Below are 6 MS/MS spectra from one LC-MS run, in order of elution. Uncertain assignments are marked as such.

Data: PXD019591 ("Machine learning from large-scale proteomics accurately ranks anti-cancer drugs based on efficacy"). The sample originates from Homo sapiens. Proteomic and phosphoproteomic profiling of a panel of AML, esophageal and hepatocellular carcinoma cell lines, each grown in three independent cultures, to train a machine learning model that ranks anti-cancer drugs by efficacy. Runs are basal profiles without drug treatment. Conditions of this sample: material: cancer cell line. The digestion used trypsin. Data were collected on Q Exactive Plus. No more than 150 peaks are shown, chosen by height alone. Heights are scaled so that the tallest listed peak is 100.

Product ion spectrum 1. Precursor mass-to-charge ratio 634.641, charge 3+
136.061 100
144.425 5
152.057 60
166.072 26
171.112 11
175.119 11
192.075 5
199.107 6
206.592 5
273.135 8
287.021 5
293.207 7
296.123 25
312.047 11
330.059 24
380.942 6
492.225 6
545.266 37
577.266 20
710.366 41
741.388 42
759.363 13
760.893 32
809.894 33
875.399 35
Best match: VSPTTSPRPAS(ph)PVPGSER, favoured, 70%; or VSPTTS(ph)PRPASPVPGSER, outside chance, 15%
Localization is not certain.
Fragment annotation (first sequence): 175.119 is y1+, 545.266 is y5+, 273.135 is y5++, 741.388 is y7+, 759.363 is y14++, 809.894 is y15++, 710.366 is y14-H3PO4++, 760.893 is y15-H3PO4++

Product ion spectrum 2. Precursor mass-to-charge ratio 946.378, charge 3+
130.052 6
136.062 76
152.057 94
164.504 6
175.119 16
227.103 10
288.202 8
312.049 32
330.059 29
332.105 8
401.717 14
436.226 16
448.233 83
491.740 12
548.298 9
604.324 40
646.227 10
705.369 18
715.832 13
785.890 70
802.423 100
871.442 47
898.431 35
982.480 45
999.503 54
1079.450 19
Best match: MGSDGESDQASGTSSDEVQS(ph)PTGVC(cam)LR, probable, 90%
Mods: phosphorylation on S20 and carbamidomethylation on C25
Fragment annotation: 175.119 is y1+, 288.202 is y2+, 448.233 is y3+, 604.324 is y5+, 705.369 is y6+, 802.423 is y7+, 401.717 is y7++, 871.442 is y8-H3PO4+, 436.226 is y8-H3PO4++, 999.503 is y9-H3PO4+

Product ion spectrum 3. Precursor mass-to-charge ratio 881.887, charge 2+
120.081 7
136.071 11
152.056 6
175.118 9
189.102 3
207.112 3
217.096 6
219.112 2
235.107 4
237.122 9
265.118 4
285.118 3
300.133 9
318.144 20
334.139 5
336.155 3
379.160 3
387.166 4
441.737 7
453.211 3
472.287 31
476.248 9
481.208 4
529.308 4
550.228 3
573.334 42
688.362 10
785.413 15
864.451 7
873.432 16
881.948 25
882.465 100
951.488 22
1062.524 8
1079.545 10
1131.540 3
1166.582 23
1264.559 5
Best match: FSTYSQS(ph)PPDTPSLR, secure, 99%
Mods: phosphorylation on S7
Fragment annotation: 175.118 is y1+, 472.287 is y4+, 573.334 is y5+, 688.362 is y6+, 785.413 is y7+, 441.737 is y8++, 1264.559 is y11+, 235.107 is b2+, 336.155 is b3+, 864.451 is y8-H2O+, 951.488 is y9-H3PO4+, 476.248 is y9-H3PO4++, 1079.545 is y10-H3PO4+, 1166.582 is y11-H3PO4+, 217.096 is b2-H2O+, 318.144 is b3-H2O+, 481.208 is b4-H2O+, 207.112 is a2+, 237.122 is int TY-CO, 265.118 is int TY, 379.160 is int YSQ, 120.081 is imm. F

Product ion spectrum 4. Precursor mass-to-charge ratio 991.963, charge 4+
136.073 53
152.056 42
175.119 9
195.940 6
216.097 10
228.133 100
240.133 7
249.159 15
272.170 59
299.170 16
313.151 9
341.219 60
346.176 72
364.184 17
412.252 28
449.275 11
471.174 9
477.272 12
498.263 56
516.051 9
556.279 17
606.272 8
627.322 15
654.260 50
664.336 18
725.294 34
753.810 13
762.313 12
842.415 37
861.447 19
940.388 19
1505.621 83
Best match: LNLAPAATTSNEPSGNNPPTHLSLDPTNAENTASQS(ph)PR, uncertain, 55%; or LNLAPAATTSNEPSGNNPPTHLSLDPTNAENTAS(ph)QSPR, outside chance, 5%
Localization is not certain.
Fragment annotation (first sequence): 175.119 is y1+, 272.170 is y2+, 654.260 is y5+, 725.294 is y6+, 940.388 is y8+, 228.133 is b2+, 341.219 is b3+, 412.252 is b4+, 556.279 is y5-H3PO4+, 627.322 is y6-H3PO4+, 842.415 is y8-H3PO4+, 216.097 is int TN, 240.133 is int APA, 299.170 is int NLA, 313.151 is int PTN

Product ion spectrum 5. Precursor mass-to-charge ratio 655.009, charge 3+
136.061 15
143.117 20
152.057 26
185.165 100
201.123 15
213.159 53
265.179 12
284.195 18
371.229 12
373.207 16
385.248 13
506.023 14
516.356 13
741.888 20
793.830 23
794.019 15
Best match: VLAVSLINEALDKGS(ph)PEK, uncertain, 55%; or VLAVS(ph)LINEALDKGSPEK, outside chance, 5%
Localization is not certain.
Fragment annotation (first sequence): 373.207 is y3+, 213.159 is b2+, 284.195 is b3+, 741.888 is y14-H3PO4++, 185.165 is a2+, 201.123 is int SL, 371.229 is int LAVS

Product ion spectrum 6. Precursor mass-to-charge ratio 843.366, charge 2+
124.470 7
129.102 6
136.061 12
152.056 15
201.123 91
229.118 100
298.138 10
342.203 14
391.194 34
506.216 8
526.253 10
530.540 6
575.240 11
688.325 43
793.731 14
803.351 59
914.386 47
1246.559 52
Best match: DLLSDLQDIS(ph)DSER, secure, 98%
Mods: phosphorylation on S10
Fragment annotation: 391.194 is y3+, 506.216 is y4+, 229.118 is b2+, 342.203 is b3+, 575.240 is y5-H3PO4+, 688.325 is y6-H3PO4+, 803.351 is y7-H3PO4+, 1246.559 is y11-H3PO4+, 526.253 is b5-H2O+, 201.123 is a2+